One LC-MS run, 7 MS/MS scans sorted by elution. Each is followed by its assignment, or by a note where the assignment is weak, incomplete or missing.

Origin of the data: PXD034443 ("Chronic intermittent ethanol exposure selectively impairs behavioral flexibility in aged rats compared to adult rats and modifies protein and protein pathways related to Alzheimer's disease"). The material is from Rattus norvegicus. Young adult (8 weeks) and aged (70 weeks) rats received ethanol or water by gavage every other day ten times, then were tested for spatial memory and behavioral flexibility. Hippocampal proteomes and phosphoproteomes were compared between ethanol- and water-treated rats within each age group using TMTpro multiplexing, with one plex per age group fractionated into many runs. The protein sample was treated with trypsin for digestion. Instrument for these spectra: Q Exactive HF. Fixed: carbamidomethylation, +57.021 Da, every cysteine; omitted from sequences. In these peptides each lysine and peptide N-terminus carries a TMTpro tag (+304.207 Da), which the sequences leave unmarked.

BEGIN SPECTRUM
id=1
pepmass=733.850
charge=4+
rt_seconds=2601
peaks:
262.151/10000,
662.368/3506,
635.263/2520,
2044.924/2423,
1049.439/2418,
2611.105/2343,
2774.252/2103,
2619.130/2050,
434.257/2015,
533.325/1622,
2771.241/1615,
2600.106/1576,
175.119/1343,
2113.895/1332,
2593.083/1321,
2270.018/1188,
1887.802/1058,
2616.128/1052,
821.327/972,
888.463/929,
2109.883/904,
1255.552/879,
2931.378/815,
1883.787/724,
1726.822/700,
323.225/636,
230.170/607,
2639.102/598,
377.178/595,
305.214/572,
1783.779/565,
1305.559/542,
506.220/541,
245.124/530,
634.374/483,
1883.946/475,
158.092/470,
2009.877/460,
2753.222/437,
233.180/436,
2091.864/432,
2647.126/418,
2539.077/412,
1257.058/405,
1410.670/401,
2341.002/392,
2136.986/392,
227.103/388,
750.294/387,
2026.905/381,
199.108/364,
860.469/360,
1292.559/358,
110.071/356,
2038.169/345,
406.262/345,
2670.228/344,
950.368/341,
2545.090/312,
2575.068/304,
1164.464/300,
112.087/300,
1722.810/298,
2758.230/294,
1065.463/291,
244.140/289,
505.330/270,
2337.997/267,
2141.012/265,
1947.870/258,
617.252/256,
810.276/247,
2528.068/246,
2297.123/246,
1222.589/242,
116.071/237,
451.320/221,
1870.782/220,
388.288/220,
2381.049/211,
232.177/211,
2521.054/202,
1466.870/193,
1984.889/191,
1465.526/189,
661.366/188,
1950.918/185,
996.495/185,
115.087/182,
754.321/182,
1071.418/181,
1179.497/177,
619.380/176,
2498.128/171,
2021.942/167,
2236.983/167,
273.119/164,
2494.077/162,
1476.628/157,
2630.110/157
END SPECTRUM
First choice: EVEPEPAEEKDVEADEEDSR plus a sodium ion in place of a proton (+21.982 Da), site not determined (90%)
Marked peaks: 175.119 = y1 | 262.151 = y2 | 377.178 = y3 | 506.220 = y4 | 635.263 = y5 | 750.294 = y6 | 821.327 = y7 | 950.368 = y8 | 1049.439 = y9 | 1164.464 = y10 | 1947.870 = y14 | 2044.924 = y15 | 434.257 = b1 | 533.325 = b2 | 662.368 = b3 | 888.463 = b5 | 1883.946 = b11 | 158.092 = y1-17 | 244.140 = y2-18 | 245.124 = y2-17 | 617.252 = y5-18 | 2026.905 = y15-18 | 406.262 = a1 | 505.330 = a2 | 634.374 = a3 | 860.469 = a5 | 199.108 = EP-28 internal | 227.103 = EP internal | 996.495 = PAEE(na)KD internal | 112.087 = immonium R-17 | 305.214 = intact tag

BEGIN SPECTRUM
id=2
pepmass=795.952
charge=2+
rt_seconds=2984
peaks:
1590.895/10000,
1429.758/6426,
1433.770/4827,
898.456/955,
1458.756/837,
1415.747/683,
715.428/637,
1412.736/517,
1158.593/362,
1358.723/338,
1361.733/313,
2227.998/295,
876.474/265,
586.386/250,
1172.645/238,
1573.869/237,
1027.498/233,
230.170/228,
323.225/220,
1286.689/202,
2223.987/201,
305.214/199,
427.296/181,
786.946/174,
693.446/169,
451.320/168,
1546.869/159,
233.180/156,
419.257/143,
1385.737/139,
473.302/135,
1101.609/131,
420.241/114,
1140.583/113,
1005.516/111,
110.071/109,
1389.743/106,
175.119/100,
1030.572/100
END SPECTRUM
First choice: NAATVDELK with a sodium ion in place of a proton (+21.982 Da) (unlocalised) (40%)
Marked peaks: 451.320 = y1 | 693.446 = y3 | 1030.572 = y6 | 1101.609 = y7 | 1172.645 = y8 | 419.257 = b1 | 898.456 = b6 | 1027.498 = b7 | 1140.583 = b8 | 786.946 = precursor-18^2 | 1590.895 = precursor | 305.214 = intact tag

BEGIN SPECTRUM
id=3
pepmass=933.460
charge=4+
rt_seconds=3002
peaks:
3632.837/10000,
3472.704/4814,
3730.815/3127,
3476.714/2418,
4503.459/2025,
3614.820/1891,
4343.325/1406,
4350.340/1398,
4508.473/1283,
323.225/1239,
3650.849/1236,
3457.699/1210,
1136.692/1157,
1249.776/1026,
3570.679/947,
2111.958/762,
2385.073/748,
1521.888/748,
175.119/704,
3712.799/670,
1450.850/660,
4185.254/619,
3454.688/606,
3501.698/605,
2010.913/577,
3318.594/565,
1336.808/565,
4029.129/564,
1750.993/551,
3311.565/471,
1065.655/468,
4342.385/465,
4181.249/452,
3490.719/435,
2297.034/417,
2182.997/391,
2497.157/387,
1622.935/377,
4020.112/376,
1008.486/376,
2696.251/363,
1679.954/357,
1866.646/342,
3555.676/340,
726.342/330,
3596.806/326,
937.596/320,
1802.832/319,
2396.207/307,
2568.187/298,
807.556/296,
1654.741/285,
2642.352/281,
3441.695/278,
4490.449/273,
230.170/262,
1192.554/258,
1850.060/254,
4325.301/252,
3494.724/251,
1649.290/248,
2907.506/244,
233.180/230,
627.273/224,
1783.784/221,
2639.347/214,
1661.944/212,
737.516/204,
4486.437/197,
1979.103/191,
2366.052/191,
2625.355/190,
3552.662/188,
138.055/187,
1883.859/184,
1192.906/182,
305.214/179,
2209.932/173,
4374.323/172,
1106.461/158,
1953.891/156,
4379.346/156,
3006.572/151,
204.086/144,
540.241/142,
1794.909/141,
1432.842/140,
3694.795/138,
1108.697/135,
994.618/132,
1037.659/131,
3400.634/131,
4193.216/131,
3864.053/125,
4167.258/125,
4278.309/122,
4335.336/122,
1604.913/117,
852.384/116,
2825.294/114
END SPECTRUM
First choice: KAEGAALSNATGAVESTSQAGDRGS(ph)VSSYDR (80%)
Marked peaks: 175.119 = y1 | 540.241 = y4 | 627.273 = y5 | 726.342 = y6 | 1106.461 = y9 | 2209.932 = y21 | 737.516 = b1 | 937.596 = b3 | 994.618 = b4 | 1065.655 = b5 | 1136.692 = b6 | 1249.776 = b7 | 1336.808 = b8 | 1450.850 = b9 | 1521.888 = b10 | 1622.935 = b11 | 1679.954 = b12 | 1750.993 = b13 | 1850.060 = b14 | 1979.103 = b15 | 2625.355 = b22 | 3441.695 = b29 | 852.384 = y8-98 | 1008.486 = y9-98 | 1654.741 = y16-98 | 1783.784 = y17-98 | 1953.891 = y19-98 | 2010.913 = y20-98 | 2111.958 = y21-98 | 2182.997 = y22-98 | 2297.034 = y23-98 | 2497.157 = y25-98 | 2568.187 = y26-98 | 2696.251 = y28-98 | 2825.294 = y29-98 | 1432.842 = b9-18 | 1604.913 = b11-18 | 1661.944 = b12-18 | 2907.506 = b25-98 | 3006.572 = b26-98 | 1037.659 = a5 | 1108.697 = a6 | 3730.815 = precursor | 305.214 = intact tag

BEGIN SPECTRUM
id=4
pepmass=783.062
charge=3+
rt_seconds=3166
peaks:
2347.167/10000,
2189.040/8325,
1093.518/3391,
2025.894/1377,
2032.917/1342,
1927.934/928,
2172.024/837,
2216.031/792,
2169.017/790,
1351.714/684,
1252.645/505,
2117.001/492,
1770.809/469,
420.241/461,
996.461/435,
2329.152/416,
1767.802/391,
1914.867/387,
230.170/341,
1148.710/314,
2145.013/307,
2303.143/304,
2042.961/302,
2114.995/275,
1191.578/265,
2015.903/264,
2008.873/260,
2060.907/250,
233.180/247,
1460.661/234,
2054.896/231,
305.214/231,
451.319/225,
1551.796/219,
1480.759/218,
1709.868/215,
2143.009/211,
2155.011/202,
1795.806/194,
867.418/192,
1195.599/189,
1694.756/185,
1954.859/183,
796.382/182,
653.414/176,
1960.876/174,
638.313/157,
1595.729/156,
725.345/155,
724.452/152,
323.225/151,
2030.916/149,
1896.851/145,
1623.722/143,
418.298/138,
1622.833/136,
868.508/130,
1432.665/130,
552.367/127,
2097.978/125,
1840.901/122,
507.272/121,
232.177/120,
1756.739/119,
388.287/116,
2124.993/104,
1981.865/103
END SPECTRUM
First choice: unidentified

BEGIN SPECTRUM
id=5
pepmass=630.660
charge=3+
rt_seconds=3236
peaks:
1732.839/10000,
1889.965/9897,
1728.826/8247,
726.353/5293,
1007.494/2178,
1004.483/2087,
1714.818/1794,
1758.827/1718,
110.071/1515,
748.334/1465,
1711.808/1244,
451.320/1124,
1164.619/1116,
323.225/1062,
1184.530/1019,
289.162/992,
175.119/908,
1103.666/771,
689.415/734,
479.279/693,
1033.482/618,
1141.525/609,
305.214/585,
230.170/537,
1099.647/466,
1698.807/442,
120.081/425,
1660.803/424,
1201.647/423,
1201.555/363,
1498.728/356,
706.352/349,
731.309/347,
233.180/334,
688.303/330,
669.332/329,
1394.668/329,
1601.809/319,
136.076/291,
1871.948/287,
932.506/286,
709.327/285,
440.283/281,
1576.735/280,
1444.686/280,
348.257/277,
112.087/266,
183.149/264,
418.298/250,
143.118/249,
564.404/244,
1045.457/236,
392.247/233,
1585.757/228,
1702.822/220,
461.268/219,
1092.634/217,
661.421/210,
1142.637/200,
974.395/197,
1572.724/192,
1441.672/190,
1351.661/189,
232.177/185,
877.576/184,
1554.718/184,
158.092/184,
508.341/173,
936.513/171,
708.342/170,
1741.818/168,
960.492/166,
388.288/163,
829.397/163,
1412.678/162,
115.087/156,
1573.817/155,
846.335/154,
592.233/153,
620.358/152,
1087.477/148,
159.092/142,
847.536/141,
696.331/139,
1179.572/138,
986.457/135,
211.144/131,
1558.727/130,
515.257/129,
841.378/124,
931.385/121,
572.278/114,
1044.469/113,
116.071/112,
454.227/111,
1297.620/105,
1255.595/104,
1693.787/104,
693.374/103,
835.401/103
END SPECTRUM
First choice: SSPLPLQDGPGPEGGR plus a sodium ion in place of a proton (+21.982 Da), site not determined (90%)
Marked peaks: 175.119 = y1 | 289.162 = y3 | 515.257 = y5 | 572.278 = y6 | 669.332 = y7 | 726.353 = y8 | 1201.555 = y12 | 706.352 = y14^2 | 1498.728 = y15 | 392.247 = b1 | 479.279 = b2 | 689.415 = b4 | 1164.619 = b8 | 1601.809 = b13 | 158.092 = y1-17 | 708.342 = y8-18 | 709.327 = y8-17 | 846.335 = y9-17 | 974.395 = y10-17 | 1087.477 = y11-17 | 1184.530 = y12-17 | 1297.620 = y13-17 | 1394.668 = y14-17 | 461.268 = b2-18 | 661.421 = a4 | 1573.817 = a13 | 1889.965 = precursor | 112.087 = immonium R-17 | 305.214 = intact tag

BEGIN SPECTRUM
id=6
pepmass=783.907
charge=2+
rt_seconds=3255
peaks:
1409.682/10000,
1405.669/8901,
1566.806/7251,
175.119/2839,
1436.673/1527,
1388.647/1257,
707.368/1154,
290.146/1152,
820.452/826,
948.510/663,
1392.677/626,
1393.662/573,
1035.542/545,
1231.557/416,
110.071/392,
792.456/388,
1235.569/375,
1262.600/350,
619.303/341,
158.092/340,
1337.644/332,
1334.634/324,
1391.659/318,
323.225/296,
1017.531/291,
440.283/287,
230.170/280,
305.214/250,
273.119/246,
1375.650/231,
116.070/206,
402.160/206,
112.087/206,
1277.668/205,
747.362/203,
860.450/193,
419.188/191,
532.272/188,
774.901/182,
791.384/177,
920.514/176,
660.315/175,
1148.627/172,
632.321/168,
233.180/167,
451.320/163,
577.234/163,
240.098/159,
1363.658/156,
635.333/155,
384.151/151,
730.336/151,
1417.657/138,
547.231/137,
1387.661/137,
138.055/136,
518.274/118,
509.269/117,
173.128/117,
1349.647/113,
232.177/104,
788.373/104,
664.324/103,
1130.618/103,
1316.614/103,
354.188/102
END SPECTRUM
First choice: Q(-nh3)QYLQSIEDR (35%); else QQ(-nh3)YLQSIEDR (35%)
Marked peaks for the first candidate: 175.119 = y1 | 290.146 = y2 | 419.188 = y3 | 532.272 = y4 | 619.303 = y5 | 747.362 = y6 | 860.450 = y7 | 707.368 = b3 | 820.452 = b4 | 948.510 = b5 | 1035.542 = b6 | 1148.627 = b7 | 1277.668 = b8 | 158.092 = y1-17 | 273.119 = y2-17 | 402.160 = y3-17 | 730.336 = y6-17 | 1017.531 = b6-18 | 1130.618 = b7-18 | 792.456 = a4 | 920.514 = a5 | 774.901 = precursor-18^2 | 1566.806 = precursor | 112.087 = immonium R-17 | 305.214 = intact tag

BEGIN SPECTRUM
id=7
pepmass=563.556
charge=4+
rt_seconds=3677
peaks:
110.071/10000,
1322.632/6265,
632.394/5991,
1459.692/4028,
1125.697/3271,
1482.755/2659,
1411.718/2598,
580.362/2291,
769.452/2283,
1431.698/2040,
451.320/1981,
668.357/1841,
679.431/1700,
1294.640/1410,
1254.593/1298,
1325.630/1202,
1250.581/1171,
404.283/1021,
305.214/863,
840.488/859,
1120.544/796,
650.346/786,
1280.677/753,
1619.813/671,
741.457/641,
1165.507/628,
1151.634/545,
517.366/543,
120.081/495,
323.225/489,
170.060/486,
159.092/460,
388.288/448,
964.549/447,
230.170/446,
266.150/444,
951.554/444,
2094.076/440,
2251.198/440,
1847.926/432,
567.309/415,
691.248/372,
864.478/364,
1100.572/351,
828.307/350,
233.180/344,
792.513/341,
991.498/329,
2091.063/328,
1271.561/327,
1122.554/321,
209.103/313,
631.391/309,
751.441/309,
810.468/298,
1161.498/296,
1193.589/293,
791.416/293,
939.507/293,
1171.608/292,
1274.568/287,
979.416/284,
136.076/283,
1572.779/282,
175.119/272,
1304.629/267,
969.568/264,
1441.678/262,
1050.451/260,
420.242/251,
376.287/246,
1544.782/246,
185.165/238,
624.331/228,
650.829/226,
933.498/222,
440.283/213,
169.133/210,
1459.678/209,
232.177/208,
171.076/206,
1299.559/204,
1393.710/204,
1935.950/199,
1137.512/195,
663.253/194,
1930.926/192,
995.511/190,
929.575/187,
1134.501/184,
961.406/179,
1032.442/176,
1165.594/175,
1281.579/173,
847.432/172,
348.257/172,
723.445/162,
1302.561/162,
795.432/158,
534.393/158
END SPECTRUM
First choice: VLDHAMEAEHLVEK + a sodium ion in place of a proton (+21.982 Da) (site open) (90%)
Marked peaks: 451.320 = y1 | 580.362 = y2 | 679.431 = y3 | 792.513 = y4 | 929.575 = y5 | 1151.634 = y7 | 1280.677 = y8 | 1411.718 = y9 | 1482.755 = y10 | 1619.813 = y11 | 1847.926 = y13 | 404.283 = b1 | 517.366 = b2 | 632.394 = b3 | 769.452 = b4 | 840.488 = b5 | 1100.572 = b7 | 1171.608 = b8 | 1322.632 = b9 | 1459.692 = b10 | 1572.779 = b11 | 1393.710 = y9-18 | 751.441 = b4-18 | 1304.629 = b9-18 | 1441.678 = b10-18 | 376.287 = a1 | 741.457 = a4 | 1294.640 = a9 | 1431.698 = a10 | 1544.782 = a11 | 2251.198 = precursor | 209.103 = HA internal | 110.071 = immonium H | 305.214 = intact tag